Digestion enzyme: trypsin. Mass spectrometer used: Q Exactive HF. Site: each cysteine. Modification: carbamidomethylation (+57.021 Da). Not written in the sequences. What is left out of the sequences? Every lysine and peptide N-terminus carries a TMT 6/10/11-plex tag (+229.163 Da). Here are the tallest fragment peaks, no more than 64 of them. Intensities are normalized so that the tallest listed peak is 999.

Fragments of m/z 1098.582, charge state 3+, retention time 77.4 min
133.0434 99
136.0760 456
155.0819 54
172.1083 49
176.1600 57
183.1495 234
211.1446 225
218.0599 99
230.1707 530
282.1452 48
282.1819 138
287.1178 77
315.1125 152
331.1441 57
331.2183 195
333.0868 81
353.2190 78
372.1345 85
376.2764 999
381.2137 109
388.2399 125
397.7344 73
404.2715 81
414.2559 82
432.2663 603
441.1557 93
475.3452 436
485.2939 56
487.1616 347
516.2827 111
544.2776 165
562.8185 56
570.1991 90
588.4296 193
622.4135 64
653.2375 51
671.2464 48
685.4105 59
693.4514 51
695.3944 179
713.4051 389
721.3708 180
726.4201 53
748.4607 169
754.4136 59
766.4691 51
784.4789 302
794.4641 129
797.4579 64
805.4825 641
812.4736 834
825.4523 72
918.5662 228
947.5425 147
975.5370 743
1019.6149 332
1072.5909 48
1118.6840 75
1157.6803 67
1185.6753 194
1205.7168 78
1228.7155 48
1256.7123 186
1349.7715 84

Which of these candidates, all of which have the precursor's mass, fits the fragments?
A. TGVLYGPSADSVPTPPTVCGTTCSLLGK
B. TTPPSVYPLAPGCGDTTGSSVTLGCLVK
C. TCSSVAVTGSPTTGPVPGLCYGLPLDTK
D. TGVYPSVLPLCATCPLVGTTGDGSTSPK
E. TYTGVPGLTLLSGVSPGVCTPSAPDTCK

Choose B, TTPPSVYPLAPGCGDTTGSSVTLGCLVK.

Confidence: very high
Ions assigned: 133.0434 = immonium C(cam), 136.0760 = immonium Y, 155.0819 = int. PG, 183.1495 = int. PL-CO, 211.1446 = int. PL, 218.0599 = int. GC, 230.1707 = intact tag, 282.1452 = int. PPS, 282.1819 = int. PLA, 315.1125 = int. PGC, 331.1441 = int. LGC, 331.2183 = b1, 333.0868 = int. CGD, 372.1345 = int. PGCG, 376.2764 = y1, 381.2137 = int. PPSV, 404.2715 = a2, 414.2559 = b2-H2O, 432.2663 = b2, 475.3452 = y2, 487.1616 = int. PGCGD, 544.2776 = int. PPSVY, 588.4296 = y3, 685.4105 = a5, 695.3944 = b5-H2O, 713.4051 = b5, 748.4607 = y4, 784.4789 = a6, 794.4641 = b6-H2O, 805.4825 = y5, 812.4736 = b6, 918.5662 = y6, 947.5425 = a7, 975.5370 = b7, 1019.6149 = y7, 1072.5909 = b8, 1118.6840 = y8, 1157.6803 = a9, 1185.6753 = b9, 1205.7168 = y9, 1228.7155 = a10, 1256.7123 = b10, 1349.7715 = y11